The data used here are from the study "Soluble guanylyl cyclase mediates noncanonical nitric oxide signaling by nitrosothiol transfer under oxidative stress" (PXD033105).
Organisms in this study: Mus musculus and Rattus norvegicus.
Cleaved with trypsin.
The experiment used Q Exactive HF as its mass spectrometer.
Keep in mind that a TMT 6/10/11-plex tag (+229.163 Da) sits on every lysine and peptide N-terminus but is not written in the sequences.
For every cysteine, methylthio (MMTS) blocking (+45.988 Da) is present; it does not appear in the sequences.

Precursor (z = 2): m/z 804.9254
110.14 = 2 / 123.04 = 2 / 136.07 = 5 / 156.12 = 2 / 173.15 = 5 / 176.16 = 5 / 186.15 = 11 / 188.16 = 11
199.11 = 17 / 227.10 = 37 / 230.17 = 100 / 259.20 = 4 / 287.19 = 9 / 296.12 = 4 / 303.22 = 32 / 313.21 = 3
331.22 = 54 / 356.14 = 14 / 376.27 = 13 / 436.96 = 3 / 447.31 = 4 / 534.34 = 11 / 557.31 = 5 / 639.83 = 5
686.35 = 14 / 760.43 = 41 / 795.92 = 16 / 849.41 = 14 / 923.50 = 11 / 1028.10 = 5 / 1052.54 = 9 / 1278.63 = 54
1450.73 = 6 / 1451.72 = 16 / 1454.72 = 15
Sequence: TPEEYPESAK
Conf.: 99%
Competing matches: none in contention
Modified residues: only the fixed ones
Chemical formula: C66[13C]8H115N13[15N]2O24
Error: -5.3 ppm
Share of listed intensity explained: 81%
Backbone bonds with an ion: 7 of 9
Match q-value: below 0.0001
Order taken from the database: P2-E3, P6-E7
Labelled peaks: 376.27 [y(1) +K], 447.31 [y(2) +A], 534.34 [y(3) +S], 760.43 [y(5) +PE], 923.50 [y(6) +Y], 1052.54 [y(7) +E], 1278.63 [y(9) +PE], 639.83 [y(9)^2+], 331.22 [b(1) +T], 557.31 [b(3) +PE], 686.35 [b(4) +E], 849.41 [b(5) +Y], 303.22 [a(1)], 795.92 [precursor-H2O^2+], 199.11 [internal PE-CO], 227.10 [internal PE], 356.14 [internal PEE], 136.07 [imm Y], 230.17 [cleaved tag]